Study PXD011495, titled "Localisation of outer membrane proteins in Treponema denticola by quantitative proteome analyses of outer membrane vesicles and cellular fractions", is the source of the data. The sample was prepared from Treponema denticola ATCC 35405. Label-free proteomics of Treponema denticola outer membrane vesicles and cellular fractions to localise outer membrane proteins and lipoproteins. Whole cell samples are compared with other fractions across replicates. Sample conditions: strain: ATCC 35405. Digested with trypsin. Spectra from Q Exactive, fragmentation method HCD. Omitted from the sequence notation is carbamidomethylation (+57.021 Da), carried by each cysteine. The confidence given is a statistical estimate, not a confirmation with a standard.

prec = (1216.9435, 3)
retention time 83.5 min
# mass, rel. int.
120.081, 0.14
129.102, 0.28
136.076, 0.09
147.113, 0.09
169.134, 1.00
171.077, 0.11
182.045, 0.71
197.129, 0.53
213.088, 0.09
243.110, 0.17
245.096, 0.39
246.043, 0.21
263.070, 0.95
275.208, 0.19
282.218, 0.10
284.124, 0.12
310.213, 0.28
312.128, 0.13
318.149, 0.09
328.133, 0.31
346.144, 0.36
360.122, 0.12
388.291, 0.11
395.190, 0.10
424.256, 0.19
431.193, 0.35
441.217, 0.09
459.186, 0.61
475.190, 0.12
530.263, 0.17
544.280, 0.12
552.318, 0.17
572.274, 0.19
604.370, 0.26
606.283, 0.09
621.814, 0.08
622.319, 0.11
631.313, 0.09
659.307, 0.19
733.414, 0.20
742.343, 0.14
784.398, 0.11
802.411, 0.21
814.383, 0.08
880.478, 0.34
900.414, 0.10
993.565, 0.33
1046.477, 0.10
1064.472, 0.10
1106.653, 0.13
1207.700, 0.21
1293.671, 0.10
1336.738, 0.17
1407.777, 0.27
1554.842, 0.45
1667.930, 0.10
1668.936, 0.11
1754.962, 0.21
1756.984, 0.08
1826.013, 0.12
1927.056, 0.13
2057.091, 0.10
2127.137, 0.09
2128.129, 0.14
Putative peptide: DM(+15.99)PVINQSYPM(+15.99)TLAETASIFAETILFESEIKK
Confidence: firm
Not ruled out: none
Mods: oxidation on M2 and oxidation on M11
Calculated mass: 3647.7991 Da
Explained intensity: 76%
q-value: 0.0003
From protein: Oligoendopeptidase F, putative (TDE_2001, Q73L64)
Location: 396-427
Protein's organism: Treponema denticola
Observed mass: 3647.809 Da
Order taken from the database: D1-M2, N6-Q7, S8-Y9, P10-L13, A14-E15, S28-E29
Peak annotations: 169.134 = internal PV-28, 263.070 = b2, 459.186 = b4, 197.129 = internal PV, 1554.842 = y13, 245.096 = internal M(+15.99)P, 346.144 = internal PM(+15.99)T, 880.478 = y7, 993.565 = y8, 328.133 = internal PM(+15.99)T-18, 129.102 = y1-18, 310.213 = internal PVI, 1407.777 = y12, 604.370 = y5, 1754.962 = y15, 1207.700 = y10, 733.414 = y6, 659.307 = internal PM(+15.99)TLAE, 572.274 = b5, 275.208 = y2, 424.256 = internal PVIN, 243.110 = internal NQ, 1336.738 = y11, 552.318 = internal PVINQ, 530.263 = internal PM(+15.99)TLA, 2128.129 = y19 isotope, 120.081 = F immonium, 1927.056 = y17, 1106.653 = y9, 360.122 = b3, 1826.013 = y16, 544.280 = a5, 622.319 = b6-64, 1668.936 = y14 isotope, 388.291 = y3, 1667.930 = y14, 1046.477 = b9-18, 1064.472 = b9, 2127.137 = y19, 136.076 = Y immonium, 147.113 = y1, 814.383 = b7